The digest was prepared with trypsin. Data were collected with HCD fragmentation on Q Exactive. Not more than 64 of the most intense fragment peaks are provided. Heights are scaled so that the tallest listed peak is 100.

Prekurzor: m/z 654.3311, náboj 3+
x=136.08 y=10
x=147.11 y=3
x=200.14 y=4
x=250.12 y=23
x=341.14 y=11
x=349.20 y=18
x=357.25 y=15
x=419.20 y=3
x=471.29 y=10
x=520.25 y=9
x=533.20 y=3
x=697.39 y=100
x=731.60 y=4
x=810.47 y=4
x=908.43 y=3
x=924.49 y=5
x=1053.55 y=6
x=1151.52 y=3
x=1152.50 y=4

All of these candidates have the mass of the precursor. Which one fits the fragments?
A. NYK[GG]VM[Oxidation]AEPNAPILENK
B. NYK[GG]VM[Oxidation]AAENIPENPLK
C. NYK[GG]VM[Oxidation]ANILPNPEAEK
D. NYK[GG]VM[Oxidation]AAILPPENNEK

B, NYK[GG]VM[Oxidation]AAENIPENPLK.

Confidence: 99%
Labelled peaks: 147.11 is y1 | 357.25 is y3 | 471.29 is y4 | 697.39 is y6 | 349.20 is y6^2 | 810.47 is y7 | 1053.55 is y9 | 520.25 is b3 | 419.20 is b6^2 | 908.43 is b7 | 1151.52 is b9 | 250.12 is a2 | 341.14 is int(PEN) | 136.08 is imm. Y